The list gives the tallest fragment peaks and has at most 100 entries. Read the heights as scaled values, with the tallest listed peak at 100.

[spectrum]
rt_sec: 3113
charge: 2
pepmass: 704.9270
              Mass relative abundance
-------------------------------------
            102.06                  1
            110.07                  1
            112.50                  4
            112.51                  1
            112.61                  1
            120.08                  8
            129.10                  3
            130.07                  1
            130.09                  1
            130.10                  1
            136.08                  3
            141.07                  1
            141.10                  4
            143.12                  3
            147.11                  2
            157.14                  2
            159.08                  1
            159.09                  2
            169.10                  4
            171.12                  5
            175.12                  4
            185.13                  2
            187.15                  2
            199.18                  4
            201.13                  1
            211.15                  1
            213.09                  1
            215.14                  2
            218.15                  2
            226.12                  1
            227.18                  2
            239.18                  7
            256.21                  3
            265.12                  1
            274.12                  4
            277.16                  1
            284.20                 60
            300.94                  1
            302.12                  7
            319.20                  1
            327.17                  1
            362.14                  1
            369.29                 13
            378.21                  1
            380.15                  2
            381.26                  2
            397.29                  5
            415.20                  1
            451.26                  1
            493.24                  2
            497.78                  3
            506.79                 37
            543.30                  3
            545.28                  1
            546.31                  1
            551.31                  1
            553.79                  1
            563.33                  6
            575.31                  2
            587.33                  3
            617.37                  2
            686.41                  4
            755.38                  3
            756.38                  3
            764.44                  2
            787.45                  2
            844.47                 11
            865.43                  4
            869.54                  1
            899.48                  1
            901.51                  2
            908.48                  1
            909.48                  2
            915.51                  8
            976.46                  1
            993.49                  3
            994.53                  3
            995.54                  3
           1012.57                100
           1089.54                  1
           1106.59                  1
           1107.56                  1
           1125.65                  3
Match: LGIIPAGTVNNLAR
Probability: 0.99
Mods: none; Share of listed intensity explained: 74%; Bond coverage: 9 of 13; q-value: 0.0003; Neutral mass: 1407.839 Da; Order taken from the database: L1-G2, N10-A13
Interpreted peaks: 175.12 (y1), 587.33 (y5), 686.41 (y6), 787.45 (y7), 844.47 (y8), 915.51 (y9), 1012.57 (y10), 506.79 (y10++), 1125.65 (y11), 563.33 (y11++), 171.12 (b2), 284.20 (b3), 397.29 (b4), 995.54 (y10-NH3), 497.78 (y10-H2O++), 143.12 (a2), 256.21 (a3), 369.29 (a4), 141.07 (internal-GT-H2O), 141.10 (internal-PA-CO), 157.14 (internal-LA-CO), 159.08 (internal-GT), 169.10 (internal-PA), 185.13 (internal-LA), 199.18 (internal-II-CO), 201.13 (internal-TV), 211.15 (internal-IP), 226.12 (internal-PAG), 227.18 (internal-II), 327.17 (internal-PAGT), 381.26 (internal-GIIP)

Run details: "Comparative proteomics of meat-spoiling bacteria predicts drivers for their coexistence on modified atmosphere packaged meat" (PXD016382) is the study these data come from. Sample conditions: material: bacterial cells; medium: meat simulation medium; time: exponential growth phase. Protein digestion was performed with trypsin. Instrument: Q Exactive HF-X; fragmentation: HCD.